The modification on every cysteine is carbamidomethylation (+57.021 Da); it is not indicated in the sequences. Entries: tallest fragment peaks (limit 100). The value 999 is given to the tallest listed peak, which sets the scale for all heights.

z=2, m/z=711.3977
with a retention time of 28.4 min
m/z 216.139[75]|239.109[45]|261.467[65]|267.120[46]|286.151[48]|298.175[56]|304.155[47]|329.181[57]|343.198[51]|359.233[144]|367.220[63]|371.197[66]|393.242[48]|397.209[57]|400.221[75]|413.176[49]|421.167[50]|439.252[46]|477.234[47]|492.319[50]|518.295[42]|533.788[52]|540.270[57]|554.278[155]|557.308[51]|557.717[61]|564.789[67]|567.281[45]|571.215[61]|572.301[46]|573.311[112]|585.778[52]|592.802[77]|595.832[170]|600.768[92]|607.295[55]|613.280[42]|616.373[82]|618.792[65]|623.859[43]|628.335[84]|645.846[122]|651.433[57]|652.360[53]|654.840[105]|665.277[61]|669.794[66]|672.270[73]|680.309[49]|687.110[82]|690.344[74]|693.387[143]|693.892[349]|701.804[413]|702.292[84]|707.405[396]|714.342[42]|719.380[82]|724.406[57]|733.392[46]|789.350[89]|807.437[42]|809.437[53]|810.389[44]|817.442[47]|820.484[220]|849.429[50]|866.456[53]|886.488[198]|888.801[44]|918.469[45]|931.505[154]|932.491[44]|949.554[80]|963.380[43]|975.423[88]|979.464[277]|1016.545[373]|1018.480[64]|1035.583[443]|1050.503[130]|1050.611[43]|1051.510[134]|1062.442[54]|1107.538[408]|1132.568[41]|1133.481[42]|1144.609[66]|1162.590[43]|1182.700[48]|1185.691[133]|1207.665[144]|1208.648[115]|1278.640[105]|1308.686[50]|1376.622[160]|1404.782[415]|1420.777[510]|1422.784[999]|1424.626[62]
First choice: ITTASQLNTVVFK - 0.99
Mods: none
Molecular formula: C64H108N16O20
Explained intensity: 15%
Bond coverage: 6 of 12
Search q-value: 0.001
Organism: Periconia digitata
Precursor neutral mass: 1420.781 Da
Order not fixed by the main ion series: I1-T2, T3-A4, S5-Q6, N8-T9, V11-K13
Explained peaks:
mz,ion
298.18,b3-H2O
393.24,y3
492.32,y4
518.30,y9^2+
595.83,y11-NH3^2+
645.85,y12-H2O^2+
707.41,y6
820.48,y7
1035.58,y9
1207.67,y11

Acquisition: Sample: Periconia digitata. Conditions of this sample: strain: Y3 (CNCM I-4278); material: mycelium. The protein sample was treated with trypsin for digestion. What were the spectra measured on? timsTOF Pro.